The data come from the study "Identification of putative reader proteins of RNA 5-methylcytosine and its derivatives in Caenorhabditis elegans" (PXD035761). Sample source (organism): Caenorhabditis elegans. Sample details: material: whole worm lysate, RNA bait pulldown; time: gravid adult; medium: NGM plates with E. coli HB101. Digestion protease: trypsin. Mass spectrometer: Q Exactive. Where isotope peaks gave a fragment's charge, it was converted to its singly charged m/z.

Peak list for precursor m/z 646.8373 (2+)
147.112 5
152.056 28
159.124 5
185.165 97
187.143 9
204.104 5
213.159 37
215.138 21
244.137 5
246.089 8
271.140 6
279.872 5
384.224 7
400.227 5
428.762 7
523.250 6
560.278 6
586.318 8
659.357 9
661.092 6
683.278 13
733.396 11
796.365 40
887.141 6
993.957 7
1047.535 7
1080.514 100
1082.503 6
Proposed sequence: IVGNILC[Carbamidomethyl]NFDK - confident
PTMs: carbamidomethylation on C7
Molecular formula: C57H93N15O17S
Calculated monoisotopic mass: 1291.6595 Da
Mass error: +0.5 ppm
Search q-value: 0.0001
Protein: TransThyretin-Related family domain (CELE_D1086.17, A4UVL1)
Protein's organism: Caenorhabditis elegans
Measured neutral mass: 1291.660 Da
Explained peaks: [(1080.51, "y9"), (185.17, "a2"), (796.37, "y6"), (213.16, "b2"), (683.28, "y5"), (384.22, "b4"), (523.25, "y4"), (271.14, "internal-VGN"), (147.11, "y1")]